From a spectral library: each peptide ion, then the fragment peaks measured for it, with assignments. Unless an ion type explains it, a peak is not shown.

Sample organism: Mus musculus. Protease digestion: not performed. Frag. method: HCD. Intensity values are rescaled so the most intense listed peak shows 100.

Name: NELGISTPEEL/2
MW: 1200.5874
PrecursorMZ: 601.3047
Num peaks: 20
102.056 45 immonium E
132.102 64 y1
143.118 13 internal LG-CO
171.113 16 internal LG
199.108 32 internal TP
216.098 33 a2
226.082 16 b2-H2O
227.103 73 internal PE
243.134 100 y2-H2O
244.093 66 b2
261.145 14 y2
328.151 16 internal TPE
356.145 71 internal PEE
357.177 39 b3
397.173 11 b4-NH3
414.199 65 b4
469.230 18 y4-H2O
487.240 96 y4
499.288 14 a5
527.283 20 b5
Certainty: 99%

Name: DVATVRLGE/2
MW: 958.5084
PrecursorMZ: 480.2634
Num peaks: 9
130.050 5 y1-H2O
187.108 100 a2
215.103 32 b2
286.140 4 b3
474.268 5 y4
573.336 13 y5
674.384 24 y6
727.410 8 y7-H2O
745.421 61 y7
Certainty: 99%

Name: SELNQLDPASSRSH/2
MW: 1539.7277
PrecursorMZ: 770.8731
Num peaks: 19
110.072 5 immonium H
156.077 11 y1
189.088 7 a2
217.083 26 b2
228.135 7 internal LN
243.109 15 y2
330.167 8 b3
356.194 10 internal LNQ
444.210 9 b4
471.221 6 internal NQLD
486.243 6 y4
555.243 6 b5-NH3
572.269 9 b5
662.836 5 y12(2+)
741.366 100 y7
762.360 5 precursor-NH3(2+)
800.381 5 b7
856.393 27 y8
969.477 15 y9
Certainty: 99%

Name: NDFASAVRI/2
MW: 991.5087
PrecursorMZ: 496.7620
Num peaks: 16
120.081 74 immonium F
202.083 40 a2
212.067 9 b2-H2O
213.051 9 b2-NH3
230.078 79 b2
271.177 7 y2-NH3
288.203 12 y2
359.135 6 b3-H2O
360.119 15 b3-NH3
377.146 45 b3
387.272 12 y3
458.309 22 y4
545.342 88 y5
616.379 100 y6
763.447 61 y7
878.474 7 y8
Certainty: 99%